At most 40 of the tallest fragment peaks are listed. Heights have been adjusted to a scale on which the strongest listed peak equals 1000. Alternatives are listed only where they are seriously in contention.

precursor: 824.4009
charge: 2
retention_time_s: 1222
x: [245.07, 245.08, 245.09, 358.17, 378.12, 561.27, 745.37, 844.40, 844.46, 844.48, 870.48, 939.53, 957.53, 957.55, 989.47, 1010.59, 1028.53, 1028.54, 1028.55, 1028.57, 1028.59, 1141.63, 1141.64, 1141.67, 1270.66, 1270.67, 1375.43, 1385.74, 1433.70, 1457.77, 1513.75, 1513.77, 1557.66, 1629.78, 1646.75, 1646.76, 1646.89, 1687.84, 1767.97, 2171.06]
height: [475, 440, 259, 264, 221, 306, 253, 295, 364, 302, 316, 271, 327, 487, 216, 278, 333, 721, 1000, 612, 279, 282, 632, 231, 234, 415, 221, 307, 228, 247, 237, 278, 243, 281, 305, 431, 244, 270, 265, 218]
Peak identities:
m/z 1028.55: b11
m/z 1141.64: b12
m/z 245.08: y2-H2O
m/z 1270.67: b13
m/z 844.46: b9
m/z 957.53: b10
m/z 1385.74: b14
m/z 1010.59: b11-H2O
m/z 939.53: b10-H2O
m/z 745.37: b8
m/z 378.12: y3
Peptide call: SPPGPHTAVLALEDED
Conf.: very likely
Other possibilities: n/a
PTMs: none; Elemental formula: C71H110N18O27; Calculated mass: 1646.7788 Da; Mass error: +5.1 ppm; Intensity explained: 33%; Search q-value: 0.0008; Protein: Low-density lipoprotein receptor-related protein 10 (LRP10, Q7Z4F1); Precursor neutral mass: 1646.787 Da; Residues the ladder does not order: S1-A8, E15-D16

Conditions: Species: Homo sapiens. The sample: run type: fraction series; strain: IHW09031; material: HLA-homozygous B lymphoblastoid cells; medium: RPMI with 15% fetal bovine serum and sodium pyruvate; extract: HLA-DQ-bound peptides (SPVL3 antibody affinity eluate); fraction: RP-HPLC fraction 21. The peptides under study were measured in the absence of a protease digestion step. MS used: TripleTOF 5600.